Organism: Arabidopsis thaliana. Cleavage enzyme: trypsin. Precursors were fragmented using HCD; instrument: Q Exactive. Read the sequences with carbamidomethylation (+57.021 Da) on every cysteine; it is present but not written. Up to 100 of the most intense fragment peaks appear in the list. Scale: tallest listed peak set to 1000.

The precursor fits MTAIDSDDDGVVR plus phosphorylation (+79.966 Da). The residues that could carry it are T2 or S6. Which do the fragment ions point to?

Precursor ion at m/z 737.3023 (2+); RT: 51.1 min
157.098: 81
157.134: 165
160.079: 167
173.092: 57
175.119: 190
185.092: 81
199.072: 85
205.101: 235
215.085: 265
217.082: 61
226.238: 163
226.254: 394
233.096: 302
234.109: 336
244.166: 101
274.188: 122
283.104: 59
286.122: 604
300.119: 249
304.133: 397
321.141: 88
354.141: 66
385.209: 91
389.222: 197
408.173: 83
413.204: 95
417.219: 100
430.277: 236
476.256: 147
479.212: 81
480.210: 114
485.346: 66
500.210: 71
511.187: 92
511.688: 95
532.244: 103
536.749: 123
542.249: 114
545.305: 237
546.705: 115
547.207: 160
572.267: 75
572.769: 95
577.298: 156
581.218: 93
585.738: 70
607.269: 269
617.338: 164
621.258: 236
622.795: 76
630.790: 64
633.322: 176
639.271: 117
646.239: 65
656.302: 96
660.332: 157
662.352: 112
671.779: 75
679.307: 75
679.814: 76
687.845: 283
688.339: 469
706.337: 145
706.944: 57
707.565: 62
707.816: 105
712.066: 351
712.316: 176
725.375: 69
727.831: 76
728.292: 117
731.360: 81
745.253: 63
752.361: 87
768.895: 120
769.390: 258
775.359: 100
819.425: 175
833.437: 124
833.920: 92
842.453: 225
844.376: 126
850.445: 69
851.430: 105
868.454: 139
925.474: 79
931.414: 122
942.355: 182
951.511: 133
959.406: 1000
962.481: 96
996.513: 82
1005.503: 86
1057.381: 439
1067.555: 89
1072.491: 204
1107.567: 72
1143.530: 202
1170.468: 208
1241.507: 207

Supporting ion data: b_2 at 233.096, b_3 at 304.133 and y_9 at 1057.381. Fit: S6, not T2. S6 is the modified position, so the peptide reads MTAIDS(ph)DDDGVVR.

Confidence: 99%
Peaks accounted for: y_1 175.119; y_2 274.188; y_4 430.277; y_5 545.305; y_6 660.332; y_7 775.359; y_8 942.355; y_9 1057.381; y_10 1170.468; y_10^2 585.738; y_11 1241.507; y_11^2 621.258; y_12^2 671.779; b_2 233.096; b_3 304.133; b_4 417.219; b_5 532.244; y_8-H3PO4 844.376; y_9-H3PO4 959.406; y_9-H3PO4^2 480.210; y_10-H3PO4 1072.491; y_10-H3PO4^2 536.749; y_11-H3PO4 1143.530; y_11-H3PO4^2 572.267; y_12-H3PO4^2 622.795; b_2-H2O 215.085; b_3-H2O 286.122; a_2 205.101; a_4 389.222; precursor-H2O^2 728.292; int. GV 157.098; int. TA 173.092; y_11-H3PO4^2 M+1 572.769
Likely also present: EGNAQGVLVGAASSSQ (2+, m/z 737.86): y_2 234.109; y_3 321.141; y_4 408.173; y_5 479.212; b_5 500.210; y_7 607.269; b_7 656.302; y_8 706.337; b_8 769.390; y_9 819.425; b_9 868.454; b_10 925.474; b_11 996.513; b_12 1067.555